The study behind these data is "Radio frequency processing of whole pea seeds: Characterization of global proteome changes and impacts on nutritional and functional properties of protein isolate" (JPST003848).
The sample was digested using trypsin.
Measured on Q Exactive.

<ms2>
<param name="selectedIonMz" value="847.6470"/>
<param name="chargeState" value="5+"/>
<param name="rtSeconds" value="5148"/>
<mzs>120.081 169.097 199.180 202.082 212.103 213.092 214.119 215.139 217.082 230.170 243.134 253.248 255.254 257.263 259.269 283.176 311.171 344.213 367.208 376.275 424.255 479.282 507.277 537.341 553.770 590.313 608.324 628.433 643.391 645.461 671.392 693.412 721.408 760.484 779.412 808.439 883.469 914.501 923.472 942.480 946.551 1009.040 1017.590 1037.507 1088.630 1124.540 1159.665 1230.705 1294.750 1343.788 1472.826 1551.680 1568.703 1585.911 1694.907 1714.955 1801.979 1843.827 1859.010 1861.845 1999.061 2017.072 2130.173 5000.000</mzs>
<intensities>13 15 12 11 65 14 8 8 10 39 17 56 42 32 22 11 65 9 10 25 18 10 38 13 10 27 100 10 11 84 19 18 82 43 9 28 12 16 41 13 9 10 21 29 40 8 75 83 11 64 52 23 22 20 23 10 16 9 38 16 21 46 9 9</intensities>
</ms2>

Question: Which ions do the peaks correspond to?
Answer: y(1) +K[+229.1629] = 376.275, y(3) +LR = 645.461, y(4) +D = 760.484, y(6) +AD = 946.551, y(7) +A = 1017.590, y(8) +A = 1088.630, y(9) +A = 1159.665, y(10) +A = 1230.705, y(11) +I = 1343.788, y(12) +E = 1472.826, y(13) +L = 1585.911, y(14) +E = 1714.955, y(15) +S = 1801.979, y(16) +G = 1859.010, y(18) +GT = 2017.072, y(18)++ = 1009.040, y(19) +I = 2130.173, b(2) +[+229.1629]-GG = 344.213, b(3) +Y = 507.277, b(4) +T = 608.324, b(5) +I = 721.408, b(6) +S = 808.439, b(7) +D = 923.472, b(8) +N = 1037.507, b(9) +S = 1124.540, b(13) = 1568.703, y(3)-NH3 = 628.433, y(18)-H2O = 1999.061, b(4)-H2O = 590.313, b(13)-NH3 = 1551.680, b(16)-NH3 = 1861.845, a(3) = 479.282, a(5) = 693.412, int. NS = 202.082, int. PN = 212.103, int. NV = 214.119, int. TI = 215.139, int. SE = 217.082, int. EL = 243.134, int. PNV = 311.171, int. PNVI = 424.255, int. PNVIL = 537.341, tag ion = 230.170

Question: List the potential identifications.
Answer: [+229.1629]-GGYTISDNSSNNEPNVILIGTGSELEIAAAAADDLRK[+229.1629], 0.99

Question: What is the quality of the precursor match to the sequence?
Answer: The error is +4.2 ppm, given a calculated m/z of 847.6434.

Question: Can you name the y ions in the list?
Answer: y1, y3, y4, y6, y7, y8, y9, y10, y11, y12, y13, y14, y15, y16, y18 and y19.